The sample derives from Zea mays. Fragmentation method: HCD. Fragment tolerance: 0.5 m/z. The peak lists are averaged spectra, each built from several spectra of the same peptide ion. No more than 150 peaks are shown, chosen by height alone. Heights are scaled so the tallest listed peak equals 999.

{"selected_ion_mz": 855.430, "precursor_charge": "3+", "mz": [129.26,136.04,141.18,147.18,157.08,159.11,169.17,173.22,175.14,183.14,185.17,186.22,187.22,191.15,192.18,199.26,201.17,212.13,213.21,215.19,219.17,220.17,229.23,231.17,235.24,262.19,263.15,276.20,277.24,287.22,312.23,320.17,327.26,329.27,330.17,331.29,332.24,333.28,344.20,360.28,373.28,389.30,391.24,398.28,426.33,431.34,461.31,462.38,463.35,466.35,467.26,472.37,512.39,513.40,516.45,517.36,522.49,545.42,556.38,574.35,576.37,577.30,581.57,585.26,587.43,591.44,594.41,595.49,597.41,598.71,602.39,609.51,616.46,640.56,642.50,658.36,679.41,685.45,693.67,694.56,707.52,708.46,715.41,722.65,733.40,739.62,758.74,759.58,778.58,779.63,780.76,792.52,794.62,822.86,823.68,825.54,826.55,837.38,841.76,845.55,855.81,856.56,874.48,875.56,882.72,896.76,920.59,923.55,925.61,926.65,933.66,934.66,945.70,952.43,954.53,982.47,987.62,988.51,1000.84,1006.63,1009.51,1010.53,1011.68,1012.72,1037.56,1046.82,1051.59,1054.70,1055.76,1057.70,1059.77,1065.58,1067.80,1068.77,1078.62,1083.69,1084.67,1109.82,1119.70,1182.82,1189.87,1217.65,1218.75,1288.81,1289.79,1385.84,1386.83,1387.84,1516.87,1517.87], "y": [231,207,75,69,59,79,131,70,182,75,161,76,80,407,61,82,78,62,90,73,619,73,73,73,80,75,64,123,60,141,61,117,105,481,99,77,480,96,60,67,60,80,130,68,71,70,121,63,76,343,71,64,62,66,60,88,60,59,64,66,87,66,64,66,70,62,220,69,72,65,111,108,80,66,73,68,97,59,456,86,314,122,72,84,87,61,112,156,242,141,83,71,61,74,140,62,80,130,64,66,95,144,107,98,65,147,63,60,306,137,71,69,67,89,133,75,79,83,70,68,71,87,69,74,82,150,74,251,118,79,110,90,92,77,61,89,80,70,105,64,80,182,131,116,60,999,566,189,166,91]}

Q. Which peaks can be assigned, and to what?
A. 136.04 immonium Y | 175.14 y1 | 191.15 a2 | 201.17 b2-H2O | 215.19 y2-NH3 | 219.17 b2 | 312.23 y3-NH3 | 329.27 y3 | 332.24 b3 | 431.34 b4 | 466.35 y4 | 467.26 y4+i | 576.37 y5-H2O | 594.41 y5 | 595.49 y5+i | 609.51 y10(2+) | 693.67 y12(2+) | 707.52 y6 | 708.46 y6+i | 778.58 y7 | 779.63 y7+i | 794.62 y14(2+) | 896.76 y16(2+) | 920.59 b8 | 925.61 y8 | 926.65 y8+i | 1037.56 y9-NH3 | 1054.70 y9 | 1055.76 y9+i | 1067.80 y19(2+) | 1217.65 y10 | 1218.75 y10+i | 1288.81 y11 | 1289.79 y11+i | 1385.84 y12 | 1386.83 y12+i | 1516.87 y13 | 1517.87 y13+i

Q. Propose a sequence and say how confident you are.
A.
- AFLVGK[+42.0106]DFGAMPAYEFALQHPGR (very strong)

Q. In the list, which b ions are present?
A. b2, b3, b4 and b8.

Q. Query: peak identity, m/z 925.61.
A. Peak m/z 925.61 -> y8: the last 8 residues (FALQHPGR), charge 1+.

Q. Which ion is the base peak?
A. For m/z 1385.84, the assignment is y12: the last 12 residues (PAYEFALQHPGR), charge 1+.

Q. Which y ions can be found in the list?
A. y1, y3, y4, y5, y6, y7, y8, y9, y10, y11, y12, y13, y14, y16 and y19.